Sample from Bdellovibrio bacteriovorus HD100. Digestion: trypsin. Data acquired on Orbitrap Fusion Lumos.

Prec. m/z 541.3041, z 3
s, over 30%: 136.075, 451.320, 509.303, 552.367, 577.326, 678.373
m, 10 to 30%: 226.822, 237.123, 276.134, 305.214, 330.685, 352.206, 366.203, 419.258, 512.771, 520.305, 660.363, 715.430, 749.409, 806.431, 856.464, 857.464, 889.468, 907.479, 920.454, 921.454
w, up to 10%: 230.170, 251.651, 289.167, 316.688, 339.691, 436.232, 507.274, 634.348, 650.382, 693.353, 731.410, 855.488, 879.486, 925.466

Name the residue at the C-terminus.
Residue: lysine (K).

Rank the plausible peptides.
(tmtpro)-NTGTAGTYTK(tmtpro)
Probability: 0.99
Also possible: nothing close

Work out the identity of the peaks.
136.08 is Imm-Y | 305.21 is cleaved tag | 419.26 is b1 | 451.32 is y1 | 520.31 is b2 | 552.37 is y2 | 577.33 is b3 | 650.38 is a4 | 660.36 is b4-H2O | 678.37 is b4 | 715.43 is y3 | 749.41 is b5 | 806.43 is b6 | 855.49 is y5-H2O | 879.49 is a7 | 889.47 is b7-H2O | 907.48 is b7

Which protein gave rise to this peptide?
Cell wall surface anchor family protein (Bd1712, Q6MMC4), residues 550 to 559.